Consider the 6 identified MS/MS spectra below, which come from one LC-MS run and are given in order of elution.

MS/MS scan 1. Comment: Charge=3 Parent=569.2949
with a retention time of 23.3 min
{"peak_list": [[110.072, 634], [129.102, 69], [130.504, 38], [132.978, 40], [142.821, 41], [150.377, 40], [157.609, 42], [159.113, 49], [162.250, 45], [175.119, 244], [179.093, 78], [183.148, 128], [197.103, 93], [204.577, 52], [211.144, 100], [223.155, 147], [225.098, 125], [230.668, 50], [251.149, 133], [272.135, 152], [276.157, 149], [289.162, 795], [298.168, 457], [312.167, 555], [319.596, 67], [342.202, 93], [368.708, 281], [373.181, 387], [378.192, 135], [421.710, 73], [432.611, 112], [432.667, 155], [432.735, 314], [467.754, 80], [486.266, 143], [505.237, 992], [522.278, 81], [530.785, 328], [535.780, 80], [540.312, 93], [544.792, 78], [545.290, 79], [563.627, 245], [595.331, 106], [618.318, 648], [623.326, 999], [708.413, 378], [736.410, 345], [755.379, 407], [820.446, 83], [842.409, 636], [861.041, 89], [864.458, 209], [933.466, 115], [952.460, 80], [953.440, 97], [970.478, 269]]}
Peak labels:
  175.119 y1
  289.162 y2
  505.237 y4
  618.318 y5
  755.379 y6
  378.192 y6++
  842.409 y7
  421.710 y7++
  970.478 y8
  373.181 b3
  486.266 b4
  623.326 b5
  312.167 b5++
  736.410 b6
  368.708 b6++
  864.458 b7
  432.735 b7++
  272.135 y2-NH3
  952.460 y8-H2O
  953.440 y8-NH3
  535.780 b9-H2O++
  595.331 a5
  708.413 a6
  563.627 p-NH3+++
  197.103 int. SH-CO
  223.155 int. LH-CO
  225.098 int. SH
  251.149 int. LH
  522.278 int. RDLH
  110.072 Imm-H
Candidate: TRDLHIQSHISENR
Posterior probability: 99%
Formula: C70H116N26O24
Bonds covered: 10 of 13
Protein: Guanine deaminase (GDA, Q9Y2T3)
Order taken from the database: T1-D3, S11-E12

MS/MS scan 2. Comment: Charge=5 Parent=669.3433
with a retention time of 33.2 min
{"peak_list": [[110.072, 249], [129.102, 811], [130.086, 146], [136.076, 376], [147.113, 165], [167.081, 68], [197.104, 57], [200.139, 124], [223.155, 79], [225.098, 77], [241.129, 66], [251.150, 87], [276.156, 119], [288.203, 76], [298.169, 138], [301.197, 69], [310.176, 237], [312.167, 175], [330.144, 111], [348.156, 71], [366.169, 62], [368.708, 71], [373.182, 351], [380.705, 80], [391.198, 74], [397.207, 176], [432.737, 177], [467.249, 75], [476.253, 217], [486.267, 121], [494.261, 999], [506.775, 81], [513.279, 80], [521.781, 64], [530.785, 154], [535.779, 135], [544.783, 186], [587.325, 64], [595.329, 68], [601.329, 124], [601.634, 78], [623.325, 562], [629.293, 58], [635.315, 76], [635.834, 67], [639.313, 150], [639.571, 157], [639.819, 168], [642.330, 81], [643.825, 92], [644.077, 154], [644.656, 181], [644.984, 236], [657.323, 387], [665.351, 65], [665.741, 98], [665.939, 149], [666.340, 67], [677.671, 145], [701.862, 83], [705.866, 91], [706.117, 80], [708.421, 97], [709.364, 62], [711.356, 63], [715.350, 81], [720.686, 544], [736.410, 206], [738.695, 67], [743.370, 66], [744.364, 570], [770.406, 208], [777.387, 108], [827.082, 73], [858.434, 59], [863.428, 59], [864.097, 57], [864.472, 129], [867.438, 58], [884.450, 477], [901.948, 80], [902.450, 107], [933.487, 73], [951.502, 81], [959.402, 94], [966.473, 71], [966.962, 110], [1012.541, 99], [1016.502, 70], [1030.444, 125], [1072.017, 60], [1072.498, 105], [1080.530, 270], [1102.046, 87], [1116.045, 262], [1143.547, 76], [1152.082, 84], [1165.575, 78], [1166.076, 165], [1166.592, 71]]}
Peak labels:
  147.113 y1
  310.176 y2
  397.207 y3
  494.261 y4
  657.323 y5
  770.406 y6
  884.450 y7
  1012.541 y8
  506.775 y8++
  642.330 y16+++
  373.182 b3
  486.267 b4
  623.325 b5
  312.167 b5++
  736.410 b6
  368.708 b6++
  864.472 b7
  432.737 b7++
  951.502 b8
  476.253 b8++
  544.783 b9++
  601.329 b10++
  709.364 b12++
  901.948 b15++
  601.634 b15+++
  966.473 b16++
  677.671 b17+++
  1080.530 b18++
  720.686 b18+++
  1116.045 b19++
  744.364 b19+++
  1165.575 b20++
  777.387 b20+++
  129.102 y1-H2O
  130.086 y1-NH3
  639.313 y5-H2O
  241.129 b2-NH3
  933.487 b8-H2O
  467.249 b8-H2O++
  535.779 b9-H2O++
  635.834 b11-H2O++
  1072.017 b18-NH3++
  595.329 a5
  665.741 p-NH3^5
  197.104 int. SH-CO
  223.155 int. LH-CO
  225.098 int. SH
  251.150 int. LH
  330.144 int. YPS-H2O
  348.156 int. YPS
  391.198 int. NLY
  110.072 Imm-H
  136.076 Imm-Y
  665.939 p-NH3^5 iso1
  902.450 b15++ iso1
  1166.076 b20++ iso1
Candidate: TRDLHIQSHISENRDEVEAVKNLYPSYK at M+1
Posterior probability: 90%
Formula: C145H229N43O48
Bonds covered: 22 of 27
Protein: Guanine deaminase (GDA, Q9Y2T3)
Order taken from the database: T1-D3, S11-E12, N13-D15

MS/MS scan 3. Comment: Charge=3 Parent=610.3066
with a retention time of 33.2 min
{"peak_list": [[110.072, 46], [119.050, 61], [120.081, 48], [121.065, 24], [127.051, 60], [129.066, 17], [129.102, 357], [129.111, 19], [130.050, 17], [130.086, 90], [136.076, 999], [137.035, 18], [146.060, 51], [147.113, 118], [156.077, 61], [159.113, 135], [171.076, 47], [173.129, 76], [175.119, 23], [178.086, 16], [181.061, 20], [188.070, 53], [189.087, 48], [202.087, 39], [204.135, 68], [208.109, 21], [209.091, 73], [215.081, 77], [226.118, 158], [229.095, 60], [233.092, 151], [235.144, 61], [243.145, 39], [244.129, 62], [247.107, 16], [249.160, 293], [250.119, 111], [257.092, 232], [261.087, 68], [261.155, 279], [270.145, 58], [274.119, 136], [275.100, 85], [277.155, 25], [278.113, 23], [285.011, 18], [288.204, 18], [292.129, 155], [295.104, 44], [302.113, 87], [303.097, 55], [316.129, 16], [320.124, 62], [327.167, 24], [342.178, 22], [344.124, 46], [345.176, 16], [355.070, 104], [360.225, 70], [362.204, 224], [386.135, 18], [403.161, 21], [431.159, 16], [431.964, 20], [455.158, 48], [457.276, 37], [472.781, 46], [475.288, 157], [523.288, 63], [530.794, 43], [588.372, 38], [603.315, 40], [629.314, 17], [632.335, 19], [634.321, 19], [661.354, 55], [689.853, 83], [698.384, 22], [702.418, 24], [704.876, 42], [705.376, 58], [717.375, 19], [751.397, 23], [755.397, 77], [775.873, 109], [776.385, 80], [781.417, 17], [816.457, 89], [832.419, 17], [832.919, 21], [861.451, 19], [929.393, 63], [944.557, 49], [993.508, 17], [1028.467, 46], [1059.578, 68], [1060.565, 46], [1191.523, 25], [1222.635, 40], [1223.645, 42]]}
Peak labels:
  147.113 y1
  261.155 y2
  362.204 y3
  475.288 y4
  588.372 y5
  702.418 y6
  816.457 y7
  944.557 y8
  472.781 y8++
  1059.578 y9
  1222.635 y10
  661.354 y11++
  704.876 y12++
  755.397 y13++
  320.124 b2
  129.102 y1-H2O
  130.086 y1-NH3
  243.145 y2-H2O
  244.129 y2-NH3
  345.176 y3-NH3
  457.276 y4-H2O
  603.315 y10-NH3++
  302.113 b2-H2O
  303.097 b2-NH3
  403.161 b3-H2O
  775.873 b13-H2O++
  129.066 a1
  292.129 a2
  171.076 int. TS-H2O
  189.087 int. TS
  229.095 int. NN
  342.178 int. NNL
  136.076 Imm-Y
  705.376 y12++ iso1
  1223.645 y10 iso1
Candidate: (+42.01)-NYTSVYDKNNLLTNK
Posterior probability: 99%
Formula: C80H125N21O28
Bonds covered: 13 of 14
Protein: Guanine deaminase (GDA, Q9Y2T3)
Order taken from the database: N1-Y2

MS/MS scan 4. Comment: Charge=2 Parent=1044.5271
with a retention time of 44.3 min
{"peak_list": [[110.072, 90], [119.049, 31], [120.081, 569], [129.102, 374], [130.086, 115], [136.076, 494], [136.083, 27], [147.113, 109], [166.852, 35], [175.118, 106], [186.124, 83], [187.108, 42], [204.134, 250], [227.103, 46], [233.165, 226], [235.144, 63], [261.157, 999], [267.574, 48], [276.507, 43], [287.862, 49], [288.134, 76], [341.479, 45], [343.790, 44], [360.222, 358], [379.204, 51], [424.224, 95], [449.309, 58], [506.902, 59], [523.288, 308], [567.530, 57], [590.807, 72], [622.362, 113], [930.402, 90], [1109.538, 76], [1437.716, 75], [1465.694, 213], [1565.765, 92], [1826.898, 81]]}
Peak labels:
  147.113 y1
  204.134 y2
  360.222 y4
  523.288 y5
  622.362 y6
  261.157 b2
  424.224 b3
  1465.694 b12
  1826.898 b15
  129.102 y1-H2O
  130.086 y1-NH3
  186.124 y2-H2O
  187.108 y2-NH3
  233.165 a2
  120.081 Imm-F
  136.076 Imm-Y
Candidate: FLYLGDDRNIEEVYVGGK at M+1
Posterior probability: 90%
Formula: C95H143N23O30
Bonds covered: 8 of 17
Protein: Guanine deaminase (GDA, Q9Y2T3)
Order taken from the database: F1-L2, L4-E12

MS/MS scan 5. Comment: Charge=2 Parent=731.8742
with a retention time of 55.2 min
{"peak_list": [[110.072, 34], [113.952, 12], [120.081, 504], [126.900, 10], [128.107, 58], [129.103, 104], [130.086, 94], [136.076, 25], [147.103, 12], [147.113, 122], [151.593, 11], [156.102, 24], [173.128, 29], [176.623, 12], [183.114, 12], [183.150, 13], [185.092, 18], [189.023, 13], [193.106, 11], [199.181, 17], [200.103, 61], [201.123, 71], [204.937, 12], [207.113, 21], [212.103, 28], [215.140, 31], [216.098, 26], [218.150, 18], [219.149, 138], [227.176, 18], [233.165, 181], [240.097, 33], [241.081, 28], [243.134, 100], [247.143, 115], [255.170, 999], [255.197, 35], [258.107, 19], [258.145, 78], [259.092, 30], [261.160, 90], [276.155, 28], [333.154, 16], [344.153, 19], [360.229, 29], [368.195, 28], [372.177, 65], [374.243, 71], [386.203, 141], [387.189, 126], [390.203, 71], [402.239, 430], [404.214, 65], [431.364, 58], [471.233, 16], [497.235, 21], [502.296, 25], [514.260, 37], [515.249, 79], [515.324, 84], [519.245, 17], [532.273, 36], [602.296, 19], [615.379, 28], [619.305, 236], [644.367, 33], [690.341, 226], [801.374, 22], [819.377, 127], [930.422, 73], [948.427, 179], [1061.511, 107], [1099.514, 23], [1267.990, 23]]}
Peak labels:
  147.113 y1
  276.155 y2
  404.214 y3
  532.273 y4
  619.305 y5
  690.341 y6
  819.377 y7
  948.427 y8
  1061.511 y9
  156.102 b1
  255.170 b2
  402.239 b3
  515.324 b4
  644.367 b5
  129.103 y1-H2O
  130.086 y1-NH3
  258.145 y2-H2O
  386.203 y3-H2O
  387.189 y3-NH3
  514.260 y4-H2O
  515.249 y4-NH3
  801.374 y7-H2O
  930.422 y8-H2O
  128.107 a1
  227.176 a2
  374.243 a3
  215.140 int. LE-CO
  216.098 int. SQ
  219.149 int. VF-CO
  233.165 int. FL-CO
  240.097 int. QE-H2O
  241.081 int. EE-H2O
  243.134 int. LE
  247.143 int. VF
  258.107 int. QE
  259.092 int. EE
  261.160 int. FL
  344.153 int. SQQ
  360.229 int. VFL
  372.177 int. LEE
  390.203 int. FLE
  519.245 int. FLEE
  120.081 Imm-F
Candidate: (+42.01)-IVFLEEASQQEK
Posterior probability: 99%
Formula: C65H103N15O23
Bonds covered: 11 of 11
Protein: Guanine deaminase (GDA, Q9Y2T3)
Order taken from the database: none

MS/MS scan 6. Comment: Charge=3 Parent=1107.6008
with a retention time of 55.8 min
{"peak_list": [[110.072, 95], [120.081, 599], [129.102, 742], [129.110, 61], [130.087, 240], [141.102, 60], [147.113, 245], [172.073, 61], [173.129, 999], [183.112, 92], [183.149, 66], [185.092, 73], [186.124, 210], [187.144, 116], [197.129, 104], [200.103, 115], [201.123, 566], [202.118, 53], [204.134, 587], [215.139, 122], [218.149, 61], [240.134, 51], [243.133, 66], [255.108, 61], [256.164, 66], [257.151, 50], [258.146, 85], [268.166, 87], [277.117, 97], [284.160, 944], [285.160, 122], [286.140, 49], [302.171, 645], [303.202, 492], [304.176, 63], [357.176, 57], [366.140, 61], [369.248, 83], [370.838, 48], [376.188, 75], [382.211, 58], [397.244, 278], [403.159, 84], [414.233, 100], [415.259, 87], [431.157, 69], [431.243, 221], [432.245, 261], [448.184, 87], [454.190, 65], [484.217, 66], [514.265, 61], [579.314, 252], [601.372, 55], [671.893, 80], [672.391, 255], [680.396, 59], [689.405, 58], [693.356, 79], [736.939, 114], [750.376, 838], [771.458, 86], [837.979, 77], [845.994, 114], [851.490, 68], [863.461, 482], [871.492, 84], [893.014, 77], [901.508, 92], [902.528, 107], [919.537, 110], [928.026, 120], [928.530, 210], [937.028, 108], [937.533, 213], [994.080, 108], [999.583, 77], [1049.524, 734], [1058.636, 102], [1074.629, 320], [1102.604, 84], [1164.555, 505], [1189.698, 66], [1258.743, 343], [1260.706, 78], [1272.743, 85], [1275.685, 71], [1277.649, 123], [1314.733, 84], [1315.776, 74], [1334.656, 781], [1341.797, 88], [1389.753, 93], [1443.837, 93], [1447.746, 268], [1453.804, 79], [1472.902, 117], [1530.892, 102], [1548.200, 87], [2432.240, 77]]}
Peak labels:
  147.113 y1
  204.134 y2
  303.202 y3
  432.245 y4
  579.314 y5
  693.356 y6
  750.376 y7
  863.461 y8
  1049.524 y10
  1164.555 y11
  1334.656 y13
  1447.746 y14
  201.123 b2
  302.171 b3
  415.259 b4
  672.391 b6
  771.458 b7
  1074.629 b9
  1258.743 b11
  736.939 b13++
  901.508 b17++
  937.028 b18++
  129.102 y1-H2O
  130.087 y1-NH3
  186.124 y2-H2O
  414.233 y4-H2O
  183.112 b2-H2O
  284.160 b3-H2O
  397.244 b4-H2O
  1341.797 b12-H2O
  671.893 b12-NH3++
  928.026 b18-H2O++
  173.129 a2
  172.073 int. GN
  187.144 int. LT-CO
  197.129 int. LT-H2O
  200.103 int. QA
  215.139 int. LT
  240.134 int. KE-H2O
  243.133 int. EI
  258.146 int. KE
  277.117 int. FE
  286.140 int. GLD
  304.176 int. FR
  357.176 int. GEIG
  376.188 int. EVF
  448.184 int. GNFE
  120.081 Imm-F
  928.530 b18-H2O++ iso1
  937.533 b18++ iso1
Candidate: SLTLKEVFRLATLGGSQALGLDGEIGNFEVGK at M+1
Posterior probability: 90%
Formula: C148H243N39O47
Bonds covered: 21 of 31
Protein: Guanine deaminase (GDA, Q9Y2T3)
Order taken from the database: S1-L2, K5-E6, F8-R9, L10-A11, T12-L13, G14-Q17, G20-L21, G23-E24

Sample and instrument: Origin (species): Homo sapiens. Digestion enzyme: trypsin. MS2 fragmentation method: HCD.